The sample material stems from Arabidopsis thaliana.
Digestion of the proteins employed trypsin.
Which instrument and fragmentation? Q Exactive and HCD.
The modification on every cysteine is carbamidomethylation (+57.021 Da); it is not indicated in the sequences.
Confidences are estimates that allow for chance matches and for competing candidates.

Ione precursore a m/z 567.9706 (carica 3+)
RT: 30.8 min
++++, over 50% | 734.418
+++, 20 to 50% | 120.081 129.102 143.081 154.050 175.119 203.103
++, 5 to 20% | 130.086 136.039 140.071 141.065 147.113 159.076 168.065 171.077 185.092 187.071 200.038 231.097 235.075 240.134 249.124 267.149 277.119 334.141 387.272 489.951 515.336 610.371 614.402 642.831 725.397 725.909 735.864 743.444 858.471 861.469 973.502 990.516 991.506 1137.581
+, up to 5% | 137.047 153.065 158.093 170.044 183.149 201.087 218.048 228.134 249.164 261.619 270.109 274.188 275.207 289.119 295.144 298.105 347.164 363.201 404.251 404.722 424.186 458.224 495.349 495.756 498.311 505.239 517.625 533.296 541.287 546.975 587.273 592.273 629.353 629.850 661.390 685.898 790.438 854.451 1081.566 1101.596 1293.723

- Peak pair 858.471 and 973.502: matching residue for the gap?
  The spacing comes out at 115.031. That corresponds to aspartate (D), residue mass 115.027.

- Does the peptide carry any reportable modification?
  Yes. The peptide carries the following: oxidation on M2.

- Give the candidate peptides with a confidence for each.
  SM(+15.99)PIRKDDEVQIVR
Confidence: near certain, 99%

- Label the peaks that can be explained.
  175.119 y1, 274.188 y2, 387.272 y3, 515.336 y4, 614.402 y5, 743.444 y6, 858.471 y7, 973.502 y8, 1101.596 y9, 629.353 y10++, 685.898 y11++, 734.418 y12++, 489.951 y12+++, 235.075 b2, 158.093 y1-NH3, 498.311 y4-NH3, 725.909 y12-NH3++, 171.077 b2-CH4SO, 610.371 int PIRKD, 725.397 int PIRKDD, 629.850 y10++ 13C